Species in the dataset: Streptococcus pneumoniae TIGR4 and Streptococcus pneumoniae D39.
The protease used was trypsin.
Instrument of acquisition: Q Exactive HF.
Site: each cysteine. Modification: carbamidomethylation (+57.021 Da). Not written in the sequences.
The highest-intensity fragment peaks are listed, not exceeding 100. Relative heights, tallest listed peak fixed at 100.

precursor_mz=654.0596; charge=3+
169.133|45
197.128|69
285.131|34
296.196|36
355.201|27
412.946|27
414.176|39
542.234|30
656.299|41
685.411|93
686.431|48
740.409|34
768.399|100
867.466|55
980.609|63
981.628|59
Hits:
1. FHEAGIIVIPVVPSVALAK (90%)
Calculated monoisotopic mass: 1959.1557 Da
Intensity explained: 75%
Backbone bonds with an ion: 7 of 18
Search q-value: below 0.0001
Labelled peaks: [(768.399, "b7+"), (685.411, "y7+"), (197.128, "internal PV"), (980.609, "y10+"), (867.466, "b8+"), (169.133, "internal PV-CO"), (414.176, "b3+"), (296.196, "internal PVV"), (285.131, "b2+"), (740.409, "a7+"), (542.234, "b5+")]